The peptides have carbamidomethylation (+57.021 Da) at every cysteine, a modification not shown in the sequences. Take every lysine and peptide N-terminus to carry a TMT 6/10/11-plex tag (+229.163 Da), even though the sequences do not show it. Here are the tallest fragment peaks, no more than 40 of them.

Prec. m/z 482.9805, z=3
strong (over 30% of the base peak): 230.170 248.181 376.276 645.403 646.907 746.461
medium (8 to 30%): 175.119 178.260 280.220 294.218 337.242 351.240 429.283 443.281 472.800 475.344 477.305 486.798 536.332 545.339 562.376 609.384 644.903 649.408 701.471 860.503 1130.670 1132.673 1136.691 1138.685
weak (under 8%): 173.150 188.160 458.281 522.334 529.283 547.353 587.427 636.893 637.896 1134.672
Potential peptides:
* KNPSSVK (high, 99%)
Modifications: only the fixed ones; Molecular formula: C56[13C]12H118N13[15N]3O17; Calculated mass: 1445.9174 Da; Mass error: +1.5 ppm; Share of listed intensity explained: 42%; Backbone bonds with an ion: 6 of 6; Residues whose order the peaks leave open: none
Fragment assignments: 230.17 [tag ion]; 294.22 [b1^2]; 351.24 [b2^2]; 376.28 [y1]; 443.28 [b4^2]; 475.34 [y2]; 477.31 [precursor-NH3^3]; 486.80 [b5^2]; 536.33 [b6^2]; 562.38 [y3]; 587.43 [b1]; 649.41 [y4]; 701.47 [b2]; 746.46 [y5]; 860.50 [y6]

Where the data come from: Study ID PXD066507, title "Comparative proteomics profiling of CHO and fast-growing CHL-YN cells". Sample source (organism): Cricetulus griseus. Experimental condition: tmt channels: CHO-K1-IgG cells, CHL-YN-IgG cells, lung tissue (triplicates); fraction: 24. The digest was prepared with trypsin. Fragmentation by HCD; spectra measured on Orbitrap Fusion Lumos.